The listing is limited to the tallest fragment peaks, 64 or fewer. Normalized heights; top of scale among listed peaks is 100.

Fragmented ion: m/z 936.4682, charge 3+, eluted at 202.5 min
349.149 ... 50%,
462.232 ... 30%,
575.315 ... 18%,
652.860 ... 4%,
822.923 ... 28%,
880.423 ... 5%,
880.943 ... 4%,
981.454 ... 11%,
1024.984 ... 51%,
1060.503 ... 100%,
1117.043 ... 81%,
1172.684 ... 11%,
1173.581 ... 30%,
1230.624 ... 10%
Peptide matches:
1. GYQLLIASSDDQPDSERQLQQLFR (fairly high, 90%)
Mods: none; Error: -2.1 ppm; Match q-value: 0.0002; Source protein: Catabolite repressor-activator, DNA-binding transcriptional dual regulator (cra, Q88PQ6); Organism: Pseudomonas putida; Precursor neutral mass: 2806.383 Da; Order not fixed by the main ion series: G1-Q3, S9-D11, Q12-D14, S15-R24
Explained peaks: 349.149 (b3), 462.232 (b4), 575.315 (b5), 652.860 (y10^2+), 822.923 (y13^2+), 981.454 (y16^2+), 1024.984 (y17^2+), 1060.503 (y18^2+), 1117.043 (y19^2+), 1173.581 (y20^2+)

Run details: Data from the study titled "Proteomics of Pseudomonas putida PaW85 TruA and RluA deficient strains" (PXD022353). Organism(s): Pseudomonas putida KT2440. Conditions of this sample: strain: PaW85 (KT2440 isogenic); material: whole cells; genotype: truA deletion; medium: M9 glucose + casamino acids; time: mid-log phase. Proteins were proteolysed with trypsin. Mass spectrometer: LTQ Orbitrap XL.